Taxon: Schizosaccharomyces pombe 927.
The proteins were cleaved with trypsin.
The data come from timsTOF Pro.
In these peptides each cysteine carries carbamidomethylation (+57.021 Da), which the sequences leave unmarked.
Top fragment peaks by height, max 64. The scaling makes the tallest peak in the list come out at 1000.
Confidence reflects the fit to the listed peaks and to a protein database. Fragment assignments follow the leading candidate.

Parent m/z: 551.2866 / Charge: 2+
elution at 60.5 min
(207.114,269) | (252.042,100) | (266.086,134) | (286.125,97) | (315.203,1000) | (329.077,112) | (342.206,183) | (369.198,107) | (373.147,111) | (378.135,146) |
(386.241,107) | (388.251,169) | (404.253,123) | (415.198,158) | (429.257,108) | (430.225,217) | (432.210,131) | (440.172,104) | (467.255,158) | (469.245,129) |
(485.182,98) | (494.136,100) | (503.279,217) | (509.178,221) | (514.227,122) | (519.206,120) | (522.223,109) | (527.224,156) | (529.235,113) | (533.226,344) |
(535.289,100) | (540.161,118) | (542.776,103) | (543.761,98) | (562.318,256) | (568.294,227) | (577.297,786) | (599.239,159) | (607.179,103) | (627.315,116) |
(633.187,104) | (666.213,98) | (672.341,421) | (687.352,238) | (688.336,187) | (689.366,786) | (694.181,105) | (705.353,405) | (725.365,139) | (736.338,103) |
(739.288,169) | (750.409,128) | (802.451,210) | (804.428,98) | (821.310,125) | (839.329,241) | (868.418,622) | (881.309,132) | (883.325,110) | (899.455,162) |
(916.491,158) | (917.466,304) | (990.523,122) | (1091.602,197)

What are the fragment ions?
{"388.251": "y3 +LQK", "503.279": "y4 +D", "689.366": "y5 +W", "802.451": "y6 +I", "916.491": "y7 +N", "672.341": "y5-NH3", "899.455": "y7-NH3", "542.776": "p-NH3++"}

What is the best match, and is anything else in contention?
1. NANIWDLQK	99%

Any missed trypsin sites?
None present.